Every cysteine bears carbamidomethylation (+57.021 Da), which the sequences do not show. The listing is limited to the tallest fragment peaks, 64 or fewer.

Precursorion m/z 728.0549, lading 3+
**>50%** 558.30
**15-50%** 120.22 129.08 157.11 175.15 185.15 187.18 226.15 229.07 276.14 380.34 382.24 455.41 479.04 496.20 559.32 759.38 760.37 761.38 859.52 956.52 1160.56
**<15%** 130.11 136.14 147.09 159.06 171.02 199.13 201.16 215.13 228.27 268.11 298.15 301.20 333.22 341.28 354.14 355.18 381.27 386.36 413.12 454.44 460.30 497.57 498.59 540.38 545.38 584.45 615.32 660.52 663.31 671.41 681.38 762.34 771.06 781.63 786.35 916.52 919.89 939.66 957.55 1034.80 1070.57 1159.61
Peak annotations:
ion	m/z
y5	558.30
y9 or b9	956.52
b2	185.15
y9^2+ or b9^2+	479.04
y1-H2O	129.08
y8	859.52
y2	276.14
a2	157.11
immonium F	120.22
y3	333.22
y10	1070.57
b18-H2O^2+	916.52
b4	460.30
y6	671.41
y1	147.09
What it could be:
* ALFQVATPQGVNPSTIPQGEK (near certain)
PTMs: none | Elemental formula: C97H156N26O31 | Calculated monoisotopic mass: 2181.1430 Da | Mass error: -0.1 ppm | Source protein: MPT63-like domain-containing protein (MSMEI_5264, I7G7L1) | Taxon: Mycolicibacterium smegmatis

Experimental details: The origin of the sample is Mycolicibacterium smegmatis. Sample conditions: material: whole cells; medium: Middlebrook 7H9; time: mid-exponential phase (OD600 0.8); genotype: nagA deletion mutant. Proteins were cut into peptides with trypsin. Acquisition instrument: Orbitrap Fusion. Low-resolution MS/MS; allow 0.5 m/z on fragment masses.